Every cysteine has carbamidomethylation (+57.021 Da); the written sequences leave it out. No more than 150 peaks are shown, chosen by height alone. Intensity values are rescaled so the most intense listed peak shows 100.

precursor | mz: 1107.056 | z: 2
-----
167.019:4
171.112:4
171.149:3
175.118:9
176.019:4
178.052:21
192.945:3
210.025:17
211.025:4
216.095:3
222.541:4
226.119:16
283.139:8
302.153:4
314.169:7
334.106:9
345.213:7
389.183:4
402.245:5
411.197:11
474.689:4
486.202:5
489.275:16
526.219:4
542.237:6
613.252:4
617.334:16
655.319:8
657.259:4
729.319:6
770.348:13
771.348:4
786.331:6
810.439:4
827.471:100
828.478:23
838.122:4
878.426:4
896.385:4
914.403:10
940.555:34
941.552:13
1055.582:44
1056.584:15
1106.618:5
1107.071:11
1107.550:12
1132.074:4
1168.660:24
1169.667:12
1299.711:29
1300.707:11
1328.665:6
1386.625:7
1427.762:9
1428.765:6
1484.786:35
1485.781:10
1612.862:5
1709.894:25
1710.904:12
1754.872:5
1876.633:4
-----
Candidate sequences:
1. GLMSDPQGQMIDLPIQSNLR - secure, 99%
Mods: none; Bond coverage: 15 of 19; From protein: DNA-directed RNA polymerase subunit beta'' (rpoC2, P56764); Position in protein: 151-170; Taxon: Arabidopsis thaliana; Observed mass: 2212.097 Da; Order not fixed by the main ion series: G1-L2, P6-Q7, P14-I15, N18-L19
Explained peaks: y7 (827.471), y9 (1055.582), y13 (1484.786), y8 (940.555), y11 (1299.711), y15 (1709.894), y10 (1168.660), y7 iso1 (828.478), y5 (617.334), internal-PQ (226.119), y4 (489.275), y9 iso1 (1056.584), y8 iso1 (941.552), y15 iso1 (1710.904), y10 iso1 (1169.667), y11 iso1 (1300.707), internal-PQGQ (411.197), y13 iso1 (1485.781), b9 (914.403), y12 (1427.762), y1 (175.118), internal-MSD (334.106), internal-PQG (283.139), internal-PQGQMI (655.319), b13 (1386.625), internal-PQGQM (542.237), b7 (729.319), y12 iso1 (1428.765), y3 (402.245), b5-H2O (486.202), y7-NH3 (810.439), b3 (302.153), b9-H2O (896.385), b2 (171.112), b4 (389.183), internal-QS (216.095)

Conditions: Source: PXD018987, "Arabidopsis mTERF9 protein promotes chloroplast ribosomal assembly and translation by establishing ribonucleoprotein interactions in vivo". Sample from Arabidopsis thaliana. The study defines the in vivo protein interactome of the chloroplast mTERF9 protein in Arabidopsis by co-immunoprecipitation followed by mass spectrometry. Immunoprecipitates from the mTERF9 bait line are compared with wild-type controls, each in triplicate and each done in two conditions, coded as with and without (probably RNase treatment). Enzymatic digestion was performed using trypsin. The spectra were recorded on Q Exactive.